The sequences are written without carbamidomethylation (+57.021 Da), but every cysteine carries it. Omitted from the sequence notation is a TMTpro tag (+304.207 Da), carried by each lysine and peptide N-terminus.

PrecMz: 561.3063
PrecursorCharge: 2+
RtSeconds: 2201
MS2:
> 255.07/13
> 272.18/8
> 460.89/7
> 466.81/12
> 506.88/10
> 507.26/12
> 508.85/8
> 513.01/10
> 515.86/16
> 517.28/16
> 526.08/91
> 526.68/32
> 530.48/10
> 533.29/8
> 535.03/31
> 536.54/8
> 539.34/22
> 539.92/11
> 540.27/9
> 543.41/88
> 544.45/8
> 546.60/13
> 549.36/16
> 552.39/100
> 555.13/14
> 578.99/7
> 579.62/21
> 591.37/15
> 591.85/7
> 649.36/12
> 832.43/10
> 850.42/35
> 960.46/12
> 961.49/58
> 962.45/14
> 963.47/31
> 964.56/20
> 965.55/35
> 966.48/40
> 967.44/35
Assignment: unassigned

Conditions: The sample was sourced from Streptomyces formicae. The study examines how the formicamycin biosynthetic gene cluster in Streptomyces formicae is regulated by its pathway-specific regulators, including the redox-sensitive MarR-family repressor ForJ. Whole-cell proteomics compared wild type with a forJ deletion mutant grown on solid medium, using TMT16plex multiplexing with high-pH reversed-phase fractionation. Conditions of this sample: material: whole-cell biomass; medium: SFM agar; time: 5 days growth. The peptides result from digestion with trypsin. Fragmentation was carried out by CID, with Orbitrap Eclipse as the instrument. Fragment m/z values are accurate only to about 0.5.